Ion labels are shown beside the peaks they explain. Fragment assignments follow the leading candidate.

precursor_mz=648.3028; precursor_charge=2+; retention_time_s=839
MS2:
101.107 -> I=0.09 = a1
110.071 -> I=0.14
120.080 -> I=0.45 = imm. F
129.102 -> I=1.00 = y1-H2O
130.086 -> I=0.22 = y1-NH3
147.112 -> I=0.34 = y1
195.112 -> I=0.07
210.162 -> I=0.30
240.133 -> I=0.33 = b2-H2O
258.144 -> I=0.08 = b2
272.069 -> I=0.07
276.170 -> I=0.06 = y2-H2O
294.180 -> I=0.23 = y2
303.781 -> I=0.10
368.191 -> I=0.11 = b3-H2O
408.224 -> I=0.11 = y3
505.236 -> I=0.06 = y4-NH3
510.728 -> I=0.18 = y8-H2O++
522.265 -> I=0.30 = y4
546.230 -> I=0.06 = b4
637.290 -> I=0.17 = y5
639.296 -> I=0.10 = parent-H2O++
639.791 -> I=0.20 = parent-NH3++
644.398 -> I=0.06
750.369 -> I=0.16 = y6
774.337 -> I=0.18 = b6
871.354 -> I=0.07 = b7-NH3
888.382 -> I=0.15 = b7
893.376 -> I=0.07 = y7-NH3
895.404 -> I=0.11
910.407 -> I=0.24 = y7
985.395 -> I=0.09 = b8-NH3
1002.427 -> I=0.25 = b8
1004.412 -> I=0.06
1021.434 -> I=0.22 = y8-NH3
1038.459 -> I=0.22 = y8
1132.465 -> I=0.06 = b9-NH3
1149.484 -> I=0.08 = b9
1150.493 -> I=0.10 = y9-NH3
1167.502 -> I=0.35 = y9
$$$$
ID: KEQC(+57.02)LDNNFK
Certainty: near certain
Next best: -
Modifications: carbamidomethylation on C4
Monoisotopic mass: 1294.5976 Da
Explained intensity: 87%
Bond coverage: 9 of 9
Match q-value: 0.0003
Protein: Integumentary mucin C.1-like (LOC116298803, A0A6P8IC48)

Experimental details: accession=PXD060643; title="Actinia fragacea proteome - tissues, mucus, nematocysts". The biological source of the sample is Actinia fragacea. Digestion: trypsin. The instrument was Q Exactive HF, and the fragmentation method was HCD.